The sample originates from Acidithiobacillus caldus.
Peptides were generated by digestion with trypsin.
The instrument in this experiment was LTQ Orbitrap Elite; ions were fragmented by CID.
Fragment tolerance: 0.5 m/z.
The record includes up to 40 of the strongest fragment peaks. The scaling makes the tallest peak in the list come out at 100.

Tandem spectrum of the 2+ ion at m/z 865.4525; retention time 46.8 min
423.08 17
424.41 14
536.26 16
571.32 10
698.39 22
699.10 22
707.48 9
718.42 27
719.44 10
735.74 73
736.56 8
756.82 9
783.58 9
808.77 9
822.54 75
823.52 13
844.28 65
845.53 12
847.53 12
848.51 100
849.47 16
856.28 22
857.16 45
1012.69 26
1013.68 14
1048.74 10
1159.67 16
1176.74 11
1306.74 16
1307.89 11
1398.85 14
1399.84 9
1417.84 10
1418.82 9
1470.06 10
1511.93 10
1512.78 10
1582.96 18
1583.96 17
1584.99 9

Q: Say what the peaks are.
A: 424.41 (y(3) +YNK), 571.32 (y(4) +F), 718.42 (y(5) +F), 1048.74 (y(8) +NTD), 1176.74 (y(9) +Q), 1417.84 (y(11) +LQ), 1012.69 (b(9)), 1159.67 (b(10) +F), 1306.74 (b(11) +F), 1470.06 (b(12) +Y), 735.74 (b(12)(2+)), 719.44 (y(5)+i), 1013.68 (b(9)+i), 1307.89 (b(11)+i), 1418.82 (y(11)+i)

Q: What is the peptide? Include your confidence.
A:
1. KAILQQNTDFFYNK, 99%

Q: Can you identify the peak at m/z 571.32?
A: You are looking at y(4) at m/z 571.32, which corresponds to the last 4 residues (FYNK), charge 1+.

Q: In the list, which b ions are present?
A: b9, b10, b11 and b12.

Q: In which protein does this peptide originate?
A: Transporter (BAE27_08720, A0A1E7YM12), residues 42 to 55; it is shared, with other genes numbering 1.